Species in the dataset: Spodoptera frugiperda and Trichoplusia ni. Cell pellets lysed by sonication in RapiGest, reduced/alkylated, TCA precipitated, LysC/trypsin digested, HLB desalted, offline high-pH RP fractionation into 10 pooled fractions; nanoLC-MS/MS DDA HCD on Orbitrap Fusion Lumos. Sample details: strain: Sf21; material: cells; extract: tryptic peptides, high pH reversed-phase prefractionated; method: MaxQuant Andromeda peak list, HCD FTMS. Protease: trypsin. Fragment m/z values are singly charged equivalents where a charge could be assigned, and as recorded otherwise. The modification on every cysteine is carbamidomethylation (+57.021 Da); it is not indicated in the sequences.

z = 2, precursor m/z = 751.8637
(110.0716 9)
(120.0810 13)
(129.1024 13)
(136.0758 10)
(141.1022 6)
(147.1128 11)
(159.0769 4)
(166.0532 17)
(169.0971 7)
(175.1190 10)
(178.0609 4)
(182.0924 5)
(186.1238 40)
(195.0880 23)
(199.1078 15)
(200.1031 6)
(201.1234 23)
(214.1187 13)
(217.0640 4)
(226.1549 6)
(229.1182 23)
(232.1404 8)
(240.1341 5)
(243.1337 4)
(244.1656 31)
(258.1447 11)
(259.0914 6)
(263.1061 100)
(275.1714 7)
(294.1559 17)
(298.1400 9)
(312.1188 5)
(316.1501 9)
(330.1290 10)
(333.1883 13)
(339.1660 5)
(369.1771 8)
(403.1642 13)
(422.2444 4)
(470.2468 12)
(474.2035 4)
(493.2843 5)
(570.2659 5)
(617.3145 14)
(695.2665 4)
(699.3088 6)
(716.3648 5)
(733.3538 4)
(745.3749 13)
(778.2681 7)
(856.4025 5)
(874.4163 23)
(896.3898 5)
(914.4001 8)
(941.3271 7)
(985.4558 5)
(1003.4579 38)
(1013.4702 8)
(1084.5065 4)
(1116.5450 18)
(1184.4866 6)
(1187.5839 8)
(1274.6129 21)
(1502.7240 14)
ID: VESALEEQFHTGR
Conf.: 0.99
Also possible: -
Molecular formula: C64H99N19O23; Calculated monoisotopic mass: 1501.7161 Da; Mass error: -2.2 ppm; Intensity explained: 38%; Backbone bonds with an ion: 11 of 12; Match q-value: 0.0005; Precursor neutral mass: 1501.713 Da; Order not fixed by the main ion series: V1-E2
Peak assignments: imm H = 110.0716; imm F = 120.0810; y1 = 175.1190; a2 = 201.1234; b2 = 229.1182; y2 = 232.1404; b3-H2O = 298.1400; b3 = 316.1501; y3 = 333.1883; b4-H2O = 369.1771; y4 = 470.2468; y5 = 617.3145; y6 = 745.3749; y7-H2O = 856.4025; y7 = 874.4163; y8-H2O = 985.4558; y8 = 1003.4579; y9 = 1116.5450; y10 = 1187.5839; y11 = 1274.6129; precursor = 1502.7240